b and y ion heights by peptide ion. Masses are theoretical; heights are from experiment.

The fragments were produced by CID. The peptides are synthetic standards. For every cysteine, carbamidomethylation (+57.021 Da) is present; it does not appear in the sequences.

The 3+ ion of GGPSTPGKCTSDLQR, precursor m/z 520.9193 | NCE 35
175.119 [2.16] [y1] 208.634 [0.33] [y3²⁺] 212.103 [2.81] [b3] 266.148 [0.34] [y4²⁺] 299.135 [4.59] [b4] 303.178 [3.35] [y2] 309.664 [1.35] [y5²⁺] 360.188 [2.64] [y6²⁺]
400.183 [22.95] [b5] 416.262 [9.94] [y3] 421.695 [10.81] [b9²⁺] 440.203 [5.65] [y7²⁺] 472.219 [9.59] [b10²⁺] 497.235 [2.31] [b6] 531.289 [11.34] [y4] 532.761 [4.07] [y9²⁺]
554.257 [0.32] [b7] 573.248 [7.75] [b12²⁺] 581.288 [100.00] [y10²⁺] 618.321 [14.30] [y5] 629.790 [4.25] [b13²⁺] 631.812 [38.79] [y11²⁺] 675.328 [15.59] [y12²⁺] 682.352 [1.38] [b8]
693.820 [4.79] [b14²⁺] 719.368 [3.78] [y6] 723.854 [9.53] [y13²⁺] 752.365 [0.20] [y14²⁺] 842.383 [5.12] [b9] 879.399 [1.04] [y7] 943.430 [0.75] [b10] 1030.462 [0.13] [b11]
1145.489 [0.20] [b12]

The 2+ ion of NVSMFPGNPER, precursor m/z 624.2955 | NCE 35
175.119 [0.13] [y1] 214.119 [13.53] [b2] 301.151 [5.97] [b3] 304.162 [0.38] [y2] 335.169 [0.40] [y6²⁺] 401.214 [13.77] [y3] 408.704 [3.12] [y7²⁺] 432.191 [5.08] [b4]
474.224 [1.25] [y8²⁺] 515.257 [3.18] [y4] 517.740 [8.60] [y9²⁺] 567.274 [8.44] [y10²⁺] 572.279 [7.67] [y5] 579.260 [41.55] [b5] 669.331 [100.00] [y6] 676.312 [2.94] [b6]
733.334 [1.42] [b7] 816.400 [47.83] [y7] 847.377 [8.92] [b8] 944.429 [0.56] [b9] 947.440 [13.76] [y8] 1034.472 [54.39] [y9] 1073.472 [1.72] [b10] 1133.541 [0.22] [y10]

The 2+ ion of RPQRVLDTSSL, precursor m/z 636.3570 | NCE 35
219.134 [1.47] [y2] 254.161 [3.53] [b2] 306.166 [0.52] [y3] 319.198 [1.39] [b5²⁺] 375.740 [4.46] [b6²⁺] 382.220 [1.10] [b3] 407.214 [0.41] [y4] 433.254 [100.00] [b7²⁺]
483.778 [2.75] [b8²⁺] 509.780 [1.48] [y9²⁺] 522.241 [1.57] [y5] 527.294 [3.41] [b9²⁺] 538.321 [0.93] [b4] 558.306 [1.97] [y10²⁺] 570.810 [19.59] [b10²⁺] 734.393 [1.69] [y7]
750.473 [0.44] [b6] 865.500 [0.24] [b7] 890.494 [0.95] [y8] 966.548 [0.16] [b8] 1018.553 [3.43] [y9] 1053.580 [0.14] [b9] 1115.605 [5.07] [y10] 1140.612 [0.08] [b10]

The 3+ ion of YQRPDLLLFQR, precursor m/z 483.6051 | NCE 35
152.092 [0.04] [y2²⁺] 175.119 [1.60] [y1] 224.619 [0.40] [b3²⁺] 225.627 [4.98] [y3²⁺] 282.169 [16.71] [y4²⁺] 292.129 [4.81] [b2] 303.178 [15.28] [y2] 330.659 [5.10] [b5²⁺]
338.711 [9.01] [y5²⁺] 387.201 [16.14] [b6²⁺] 395.253 [1.07] [y6²⁺] 443.743 [77.29] [b7²⁺] 448.230 [4.65] [b3] 450.246 [100.00] [y3] 500.285 [69.58] [b8²⁺] 501.293 [7.07] [y8²⁺]
545.283 [0.28] [b4] 563.330 [83.74] [y4] 573.819 [5.34] [b9²⁺] 579.343 [24.54] [y9²⁺] 637.848 [1.91] [b10²⁺] 643.372 [6.79] [y10²⁺] 660.310 [3.27] [b5] 676.414 [9.33] [y5]
773.394 [20.97] [b6] 789.498 [1.59] [y6] 886.478 [24.67] [b7] 904.525 [0.07] [y7] 999.562 [3.97] [b8] 1001.578 [0.65] [y8]